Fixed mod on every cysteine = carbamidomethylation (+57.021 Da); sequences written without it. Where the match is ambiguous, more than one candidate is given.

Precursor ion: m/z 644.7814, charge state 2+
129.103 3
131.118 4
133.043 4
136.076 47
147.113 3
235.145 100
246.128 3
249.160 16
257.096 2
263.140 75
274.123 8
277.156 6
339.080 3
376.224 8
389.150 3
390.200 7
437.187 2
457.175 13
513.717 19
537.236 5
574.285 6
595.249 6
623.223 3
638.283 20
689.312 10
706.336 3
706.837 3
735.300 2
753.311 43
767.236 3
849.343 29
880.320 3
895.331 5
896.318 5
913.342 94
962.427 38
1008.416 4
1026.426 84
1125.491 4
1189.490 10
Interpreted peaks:
m/z 147.113: y1 +K
m/z 390.200: y3 +NE
m/z 537.236: y4 +M[+15.9949]
m/z 638.283: y5 +T
m/z 753.311: y6 +D
m/z 913.342: y7 +C
m/z 457.175: y7++
m/z 1026.426: y8 +L
m/z 513.717: y8++
m/z 1189.490: y9 +Y
m/z 595.249: y9++
m/z 263.140: b2 +VY
m/z 376.224: b3 +L
m/z 129.103: y1-H2O
m/z 574.285: y5-CH4SO
m/z 689.312: y6-CH4SO
m/z 735.300: y6-H2O
m/z 849.343: y7-CH4SO
m/z 895.331: y7-H2O
m/z 896.318: y7-NH3
m/z 962.427: y8-CH4SO
m/z 1008.416: y8-H2O
m/z 1125.491: y9-CH4SO
m/z 235.145: a2
m/z 246.128: internal LC-CO
m/z 249.160: internal YL-CO
m/z 274.123: internal LC
m/z 277.156: internal YL
m/z 389.150: internal LCD
m/z 437.187: internal YLC
m/z 133.043: imm. C(cam)
m/z 136.076: imm. Y
Best hit: VYLCDTM[+15.9949]NEK, near certain, 99%
Modifications: oxidation on M7
Chemical formula: C53H85N13O20S2
Precursor error: +0.6 ppm
Matched intensity: 97%
From protein: Uromodulin (UMOD, P07911)
Protein positions: 568-577
Organism: Homo sapiens
Cleavage: one end was not made by the enzyme
Order not shown by the fragments: N8-E9

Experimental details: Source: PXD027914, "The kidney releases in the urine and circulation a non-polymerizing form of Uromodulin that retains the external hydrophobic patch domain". Taxonomy: Homo sapiens. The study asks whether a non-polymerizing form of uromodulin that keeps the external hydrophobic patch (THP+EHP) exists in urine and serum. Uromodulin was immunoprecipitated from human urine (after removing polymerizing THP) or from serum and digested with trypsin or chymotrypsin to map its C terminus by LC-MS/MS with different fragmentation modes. Sample conditions: method: Orbitrap Fusion Lumos, trypsin digest, EThcD. Proteins were subjected to digestion with trypsin. Note that fragmentation was by HCD.